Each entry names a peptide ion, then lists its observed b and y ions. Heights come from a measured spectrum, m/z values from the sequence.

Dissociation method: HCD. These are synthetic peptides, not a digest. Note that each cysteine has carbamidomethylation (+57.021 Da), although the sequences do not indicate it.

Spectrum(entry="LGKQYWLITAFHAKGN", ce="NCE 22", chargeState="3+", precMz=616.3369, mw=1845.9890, m_z=[133.061, 423.217, 427.266, 445.250, 501.792, 526.273, 552.316, 587.835, 590.330, 629.341, 673.342, 710.872, 744.379, 774.902, 829.464, 845.426, 857.975, 867.460, 889.493, 958.510, 1002.577], intensity=[10000, 4954, 1871, 4048, 3323, 3992, 2991, 1978, 5527, 2759, 3125, 4302, 3662, 6030, 2385, 5713, 2935, 2073, 7090, 2788, 4077], ion=["y1", "y8²⁺", "b4", "b7²⁺", "b8²⁺", "y5", "b9²⁺", "b10²⁺", "b5", "y11²⁺", "y6", "y12²⁺", "y7", "y13²⁺", "b14²⁺", "y8", "b15²⁺", "y15²⁺", "b7", "y9", "b8"])

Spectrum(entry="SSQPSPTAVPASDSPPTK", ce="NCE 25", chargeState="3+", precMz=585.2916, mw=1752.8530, m_z=[147.113, 175.071, 303.130, 442.266, 450.227, 487.215, 529.298, 535.280, 634.330, 644.325, 726.372, 731.357, 756.352, 802.394, 855.421, 899.447], intensity=[202, 303, 327, 272, 10000, 210, 417, 469, 425, 312, 506, 1136, 728, 685, 462, 4304], ion=["y1", "b2", "b3", "y4", "y9²⁺", "b5", "y5", "y11²⁺", "y13²⁺", "y6", "y15²⁺", "y7", "b8", "y8", "b9", "y9"])

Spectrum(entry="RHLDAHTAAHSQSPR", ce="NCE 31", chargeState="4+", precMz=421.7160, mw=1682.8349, m_z=[136.589, 175.119, 244.130, 261.643, 272.172, 287.651, 294.167, 297.161, 356.180, 359.204, 364.516, 365.691, 370.857, 388.195, 391.699, 416.215, 427.217, 451.733, 471.564, 477.741, 487.252, 487.262, 522.278, 546.271, 555.781, 574.294, 581.789, 593.315, 711.353, 782.390, 853.427, 954.475, 973.496], intensity=[118, 1016, 127, 2169, 1092, 162, 1418, 472, 2595, 3545, 1948, 953, 526, 2087, 1344, 1295, 1382, 1713, 197, 4751, 4976, 4976, 10000, 265, 250, 6543, 239, 3667, 947, 947, 192, 514, 865], ion=["y2²⁺", "y1", "b6³⁺", "b4²⁺", "y2", "y5²⁺", "b2", "b5²⁺", "y6²⁺", "y3", "y10³⁺", "b6²⁺", "b10³⁺", "y11³⁺", "y7²⁺", "b7²⁺", "y8²⁺", "b8²⁺", "b13³⁺", "y9²⁺", "b9²⁺", "y4", "b4", "y10²⁺", "b10²⁺", "y5", "y11²⁺", "b5", "y6", "y7", "y8", "y9", "b9"])

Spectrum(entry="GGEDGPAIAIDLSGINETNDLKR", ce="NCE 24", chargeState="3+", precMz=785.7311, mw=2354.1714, m_z=[115.050, 175.119, 244.093, 359.120, 416.141, 495.254, 580.307, 584.231, 645.368, 680.365, 697.315, 737.878, 794.420, 829.939, 886.481, 922.000, 970.526, 989.501, 999.037, 1056.550, 1246.639], intensity=[723, 845, 1652, 2488, 1262, 918, 863, 818, 568, 898, 1608, 1406, 3921, 10000, 3599, 1713, 5786, 1042, 4817, 3140, 745], ion=["b2", "y1", "b3", "b4", "b5", "y8²⁺", "y10²⁺", "b7", "y5", "y12²⁺", "b8", "y13²⁺", "y14²⁺", "y15²⁺", "y16²⁺", "y17²⁺", "y18²⁺", "y8", "y19²⁺", "y20²⁺", "y11"])